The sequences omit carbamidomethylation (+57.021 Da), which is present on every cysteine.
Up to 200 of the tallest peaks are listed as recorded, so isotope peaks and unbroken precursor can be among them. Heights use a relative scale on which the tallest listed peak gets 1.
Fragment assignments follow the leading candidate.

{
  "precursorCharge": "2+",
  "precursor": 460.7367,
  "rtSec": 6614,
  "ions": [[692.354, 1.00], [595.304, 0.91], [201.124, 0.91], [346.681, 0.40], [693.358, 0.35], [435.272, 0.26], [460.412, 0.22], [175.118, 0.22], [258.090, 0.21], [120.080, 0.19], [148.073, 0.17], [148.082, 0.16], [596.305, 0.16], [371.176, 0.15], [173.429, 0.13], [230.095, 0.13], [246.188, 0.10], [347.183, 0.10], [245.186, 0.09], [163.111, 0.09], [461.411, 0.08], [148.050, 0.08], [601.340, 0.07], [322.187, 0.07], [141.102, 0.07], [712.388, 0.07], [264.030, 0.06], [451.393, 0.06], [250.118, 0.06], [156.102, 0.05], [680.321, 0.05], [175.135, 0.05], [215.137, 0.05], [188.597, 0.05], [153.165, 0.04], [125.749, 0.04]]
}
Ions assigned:
* 692.35 = y5
* 595.30 = y4
* 201.12 = a2
* 346.68 = y5^2+
* 693.36 = y5 iso1
* 435.27 = y3
* 175.12 = y1
* 258.09 = int PC
* 120.08 = imm. F
* 596.31 = y4 iso1
* 371.18 = int IPC
* 230.10 = int PC-CO
* 347.18 = y5^2+ iso1
* 322.19 = y2
Interpretation: DIPCIFR
Match confidence: 99%
Close rivals: none
Theoretical neutral mass: 919.4586 Da
Cleavages seen: 5 of 6
Neutral mass: 919.459 Da
Order not shown by the fragments: D1-I2

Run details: The origin of the sample is Homo sapiens. The protein sample was treated with trypsin for digestion. MS/MS on Orbitrap Fusion, fragmentation by HCD.